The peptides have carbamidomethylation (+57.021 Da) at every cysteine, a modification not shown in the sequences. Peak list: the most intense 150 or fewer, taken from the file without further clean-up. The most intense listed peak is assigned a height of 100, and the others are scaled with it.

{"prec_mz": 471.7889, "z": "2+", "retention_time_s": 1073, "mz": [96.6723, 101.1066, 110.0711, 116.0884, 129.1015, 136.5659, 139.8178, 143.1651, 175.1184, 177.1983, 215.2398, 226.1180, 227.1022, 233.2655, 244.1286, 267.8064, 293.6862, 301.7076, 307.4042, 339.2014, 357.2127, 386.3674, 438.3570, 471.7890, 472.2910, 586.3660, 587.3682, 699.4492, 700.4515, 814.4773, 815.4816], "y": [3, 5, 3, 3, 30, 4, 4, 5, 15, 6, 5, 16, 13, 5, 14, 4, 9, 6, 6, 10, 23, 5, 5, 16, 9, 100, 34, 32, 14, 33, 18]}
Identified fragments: {"101.1066": "a1", "175.1184": "y1", "226.1180": "b2-H2O", "227.1022": "b2-NH3", "244.1286": "b2", "293.6862": "y5^2", "339.2014": "b3-H2O", "357.2127": "b3", "471.7890": "precursor^2", "472.2910": "precursor^2+i", "586.3660": "y5", "587.3682": "y5+i", "699.4492": "y6", "700.4515": "y6+i", "814.4773": "y7", "815.4816": "y7+i"}
Proposed sequence: KDIPVSKR
Confidence: near certain, 99%
Lower-ranked matches: n/a
Mods: none; Formula: C41H75N13O12; Backbone bonds with an ion: 4 of 7; Source protein: Multicopper oxidase, type 3 (Fjoh_3078, A5FFC4); Position in protein: 819-826

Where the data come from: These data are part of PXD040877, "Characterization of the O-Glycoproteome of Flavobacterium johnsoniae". Biological source: Flavobacterium johnsoniae UW101. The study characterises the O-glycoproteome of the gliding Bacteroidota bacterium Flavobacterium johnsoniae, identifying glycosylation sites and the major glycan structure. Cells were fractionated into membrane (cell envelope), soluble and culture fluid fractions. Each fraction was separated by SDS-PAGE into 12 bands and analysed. Experimental condition: strain: UW101; extract: SDS-PAGE gel bands, trypsin digest. The sample was digested using trypsin. Run on Orbitrap Fusion Lumos.